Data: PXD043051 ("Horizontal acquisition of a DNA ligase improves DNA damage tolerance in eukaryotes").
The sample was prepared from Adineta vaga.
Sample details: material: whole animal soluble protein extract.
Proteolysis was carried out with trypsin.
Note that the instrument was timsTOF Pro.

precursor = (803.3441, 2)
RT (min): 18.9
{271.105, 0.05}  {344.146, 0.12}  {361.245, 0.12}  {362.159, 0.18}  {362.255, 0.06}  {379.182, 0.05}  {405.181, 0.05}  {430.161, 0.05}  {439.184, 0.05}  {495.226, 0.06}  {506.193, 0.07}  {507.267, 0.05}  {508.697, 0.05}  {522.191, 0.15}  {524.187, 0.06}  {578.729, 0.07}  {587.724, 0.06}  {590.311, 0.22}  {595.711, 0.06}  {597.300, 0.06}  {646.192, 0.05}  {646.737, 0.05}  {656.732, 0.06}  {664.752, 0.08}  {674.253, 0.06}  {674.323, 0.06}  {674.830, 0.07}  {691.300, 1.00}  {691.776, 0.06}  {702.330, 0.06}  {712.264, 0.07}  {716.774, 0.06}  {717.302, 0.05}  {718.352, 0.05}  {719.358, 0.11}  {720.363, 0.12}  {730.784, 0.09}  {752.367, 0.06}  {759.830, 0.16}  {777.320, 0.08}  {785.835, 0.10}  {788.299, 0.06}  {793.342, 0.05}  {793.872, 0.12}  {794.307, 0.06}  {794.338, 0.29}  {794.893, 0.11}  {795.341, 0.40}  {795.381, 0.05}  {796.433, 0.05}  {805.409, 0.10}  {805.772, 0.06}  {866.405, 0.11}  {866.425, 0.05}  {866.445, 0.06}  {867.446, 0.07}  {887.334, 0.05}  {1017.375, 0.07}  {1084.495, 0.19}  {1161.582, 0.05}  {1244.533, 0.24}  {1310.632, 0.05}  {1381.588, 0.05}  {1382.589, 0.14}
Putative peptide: SHHC[Carbamidomethyl]SMFEGGDTLK 99%
Mods: carbamidomethylation on C4 | Molecular formula: C66H100N20O23S2 | Calculated monoisotopic mass: 1604.6712 Da | Error: +1.5 ppm | Bond coverage: 8 of 13 | Precursor neutral mass: 1604.674 Da
Annotation: y3 = 361.245; y6 = 590.311; y7 = 719.358; y8 = 866.425; y10 = 1084.495; y11 = 1244.533; y12 = 1381.588; y12(2+) = 691.300; y13(2+) = 759.830; b3 = 362.159; b4 = 522.191; b7 = 887.334; b8(2+) = 508.697; y7-NH3 = 702.330; b3-H2O = 344.146; b12-H2O(2+) = 664.752; precursor-H2O(2+) = 794.338